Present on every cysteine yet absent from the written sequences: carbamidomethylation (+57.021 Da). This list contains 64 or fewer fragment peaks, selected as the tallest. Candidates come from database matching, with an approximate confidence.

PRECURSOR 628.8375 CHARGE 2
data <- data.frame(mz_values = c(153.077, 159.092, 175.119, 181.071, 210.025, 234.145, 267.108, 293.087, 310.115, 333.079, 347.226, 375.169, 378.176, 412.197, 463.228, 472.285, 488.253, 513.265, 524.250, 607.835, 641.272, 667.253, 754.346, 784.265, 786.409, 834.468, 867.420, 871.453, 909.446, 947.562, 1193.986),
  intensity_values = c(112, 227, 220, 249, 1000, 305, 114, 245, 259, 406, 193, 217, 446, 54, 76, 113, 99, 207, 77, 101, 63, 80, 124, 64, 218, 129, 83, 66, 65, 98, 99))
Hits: {"[Carbamyl]-HEITCLILSK": "fairly high"}
Modified residues: carbamylation on the N-terminus | Calculated monoisotopic mass: 1255.6595 Da | Error: +0.8 ppm | Matched intensity: 30% | Cleavages seen: 6 of 9 | Source protein: Complement C3 isoform X1 (LOC106564830, A0A1S3L7F1) | Location: 486-495 | Taxon: Salmo salar | Order taken from the database: C5-I7, S9-K10
Peaks accounted for:
- 153.08: a1
- 181.07: b1
- 234.15: y2
- 310.12: b2
- 347.23: y3
- 375.17: int. ITC
- 488.25: int. ITCL
- 524.25: b4
- 834.47: y7
- 947.56: y8

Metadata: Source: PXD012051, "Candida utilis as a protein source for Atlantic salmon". The sample was obtained from Salmo salar. Sample details: material: blood plasma. Digestion was done with trypsin. Acquisition instrument: Q Exactive.